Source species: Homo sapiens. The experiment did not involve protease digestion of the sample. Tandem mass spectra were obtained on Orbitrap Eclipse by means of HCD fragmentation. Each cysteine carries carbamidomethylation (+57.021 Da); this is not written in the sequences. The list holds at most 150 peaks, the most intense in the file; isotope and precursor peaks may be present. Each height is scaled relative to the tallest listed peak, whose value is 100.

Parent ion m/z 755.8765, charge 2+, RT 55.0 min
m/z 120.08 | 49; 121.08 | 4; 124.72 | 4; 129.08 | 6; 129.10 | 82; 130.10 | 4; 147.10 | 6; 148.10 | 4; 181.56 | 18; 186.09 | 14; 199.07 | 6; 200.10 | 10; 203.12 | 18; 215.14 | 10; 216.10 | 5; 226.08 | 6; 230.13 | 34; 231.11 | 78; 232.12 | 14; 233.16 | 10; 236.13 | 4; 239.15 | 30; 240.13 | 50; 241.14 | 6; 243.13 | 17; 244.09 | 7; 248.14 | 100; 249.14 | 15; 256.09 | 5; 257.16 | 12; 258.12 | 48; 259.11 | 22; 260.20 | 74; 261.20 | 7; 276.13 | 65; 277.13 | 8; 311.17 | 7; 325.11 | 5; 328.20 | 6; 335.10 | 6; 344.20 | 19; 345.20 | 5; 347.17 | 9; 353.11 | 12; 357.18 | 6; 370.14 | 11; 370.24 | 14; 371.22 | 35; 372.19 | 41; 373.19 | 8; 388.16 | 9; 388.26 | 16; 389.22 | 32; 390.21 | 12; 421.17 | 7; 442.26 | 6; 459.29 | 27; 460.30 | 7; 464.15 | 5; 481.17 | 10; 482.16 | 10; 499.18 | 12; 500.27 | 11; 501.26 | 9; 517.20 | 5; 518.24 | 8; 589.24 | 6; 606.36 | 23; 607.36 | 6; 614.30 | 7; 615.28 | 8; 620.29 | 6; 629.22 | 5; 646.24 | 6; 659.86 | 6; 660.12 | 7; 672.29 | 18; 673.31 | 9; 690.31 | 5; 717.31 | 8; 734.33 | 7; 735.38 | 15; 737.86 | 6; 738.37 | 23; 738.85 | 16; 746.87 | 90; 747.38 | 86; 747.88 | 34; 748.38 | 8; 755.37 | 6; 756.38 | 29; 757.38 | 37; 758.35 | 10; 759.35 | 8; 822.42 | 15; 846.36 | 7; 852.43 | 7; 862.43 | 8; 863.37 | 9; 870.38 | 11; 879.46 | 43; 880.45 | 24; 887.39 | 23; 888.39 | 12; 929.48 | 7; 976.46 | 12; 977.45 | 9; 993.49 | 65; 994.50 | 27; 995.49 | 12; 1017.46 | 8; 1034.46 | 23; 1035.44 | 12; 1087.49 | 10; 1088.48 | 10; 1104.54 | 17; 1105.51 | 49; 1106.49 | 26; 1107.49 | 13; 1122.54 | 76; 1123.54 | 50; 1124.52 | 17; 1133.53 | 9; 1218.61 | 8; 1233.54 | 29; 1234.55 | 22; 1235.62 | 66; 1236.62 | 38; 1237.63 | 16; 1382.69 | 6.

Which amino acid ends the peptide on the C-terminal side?
Leucine or isoleucine, i.e. L/I.

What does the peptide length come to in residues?
13 amino acid residues.

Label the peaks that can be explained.
y2 260.20
y3 388.26
y4 459.29
y5 606.36
y7 822.42
y8 879.46
y9 993.49
y10 1122.54
y11 1235.62
y12 1382.69
b2 276.13
b3 389.22
y3-H2O 370.24
y3-NH3 371.22
y4-NH3 442.26
y8-NH3 862.43
y9-NH3 976.46
y10-H2O 1104.54
y11-NH3 1218.61
b2-H2O 258.12
b2-NH3 259.11
b3-NH3 372.19
b5-H2O 614.30
b5-NH3 615.28
b6-NH3 672.29
b7-H2O 758.35
b8-H2O 887.39
b9-H2O 1034.46
b9-NH3 1035.44
b10-H2O 1105.51
b10-NH3 1106.49
b11-H2O 1233.54
a2 248.14
parent-H2O(2+) 746.87
int(AQ) 200.10
int(IE-CO) 215.14
int(EN-CO) 216.10
int(EN-H2O) 226.08
int(IE) 243.13
int(EN) 244.09
int(QK) 257.16
int(AQK) 328.20
int(FAQ) 347.17
int(GSEF) 421.17
F immonium 120.08
F immonium M+1 121.08
a2 M+1 249.14
b2 M+1 277.13
y4 M+1 460.30
y5 M+1 607.36
parent-H2O(2+) M+1 747.38
parent-H2O(2+) M+2 747.88
parent-H2O(2+) M+3 748.38
b7-H2O M+1 759.35
y8 M+1 880.45
b8-H2O M+1 888.39
y9 M+1 994.50
y10 M+1 1123.54
b11-H2O M+1 1234.55
y11 M+1 1236.62
y11 M+2 1237.63

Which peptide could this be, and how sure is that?
  QFIENGSEFAQKL | 99%

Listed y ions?
y2, y3, y4, y5, y7, y8, y9, y10, y11 and y12.

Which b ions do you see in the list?
b2 and b3.